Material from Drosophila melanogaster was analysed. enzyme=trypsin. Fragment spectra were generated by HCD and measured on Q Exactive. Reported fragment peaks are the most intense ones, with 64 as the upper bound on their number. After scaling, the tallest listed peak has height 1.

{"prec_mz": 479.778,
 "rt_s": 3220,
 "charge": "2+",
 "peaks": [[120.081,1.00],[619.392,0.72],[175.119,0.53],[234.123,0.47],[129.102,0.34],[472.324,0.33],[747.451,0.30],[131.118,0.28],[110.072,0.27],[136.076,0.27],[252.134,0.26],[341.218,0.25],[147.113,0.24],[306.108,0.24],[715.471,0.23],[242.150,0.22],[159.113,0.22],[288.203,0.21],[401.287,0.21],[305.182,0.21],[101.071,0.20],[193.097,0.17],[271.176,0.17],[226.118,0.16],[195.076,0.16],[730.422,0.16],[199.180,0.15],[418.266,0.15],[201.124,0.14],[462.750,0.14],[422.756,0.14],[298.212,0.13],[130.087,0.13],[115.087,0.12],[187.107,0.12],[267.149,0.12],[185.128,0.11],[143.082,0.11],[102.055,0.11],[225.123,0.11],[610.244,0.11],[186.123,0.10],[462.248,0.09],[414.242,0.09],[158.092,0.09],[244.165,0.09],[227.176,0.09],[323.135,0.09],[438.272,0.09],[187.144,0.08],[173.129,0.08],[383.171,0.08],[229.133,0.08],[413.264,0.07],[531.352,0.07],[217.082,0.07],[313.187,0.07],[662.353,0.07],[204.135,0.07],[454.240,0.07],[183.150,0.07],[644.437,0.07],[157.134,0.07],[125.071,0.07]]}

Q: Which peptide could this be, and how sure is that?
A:
1. NPQFAILR	near certain

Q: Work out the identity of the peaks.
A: 175.119 -> y1+ | 288.203 -> y2+ | 401.287 -> y3+ | 472.324 -> y4+ | 619.392 -> y5+ | 747.451 -> y6+ | 422.756 -> y7++ | 158.092 -> y1-NH3+ | 271.176 -> y2-NH3+ | 730.422 -> y6-NH3+ | 414.242 -> y7-NH3++ | 195.076 -> b2-NH3+ | 323.135 -> b3-NH3+ | 298.212 -> int(AIL) | 101.071 -> immonium Q | 120.081 -> immonium F

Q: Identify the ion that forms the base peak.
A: The annotation at m/z 120.081 is immonium F, which stands for the immonium ion of phenylalanine.

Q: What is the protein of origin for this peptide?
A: 1-phosphatidylinositol 4,5-bisphosphate phosphodiesterase gamma (sl, Q9VXH3), residues 1170 to 1177.

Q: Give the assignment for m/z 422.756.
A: m/z: 422.756 | Ion: y7++ | Description: the last 7 residues (PQFAILR), charge 2+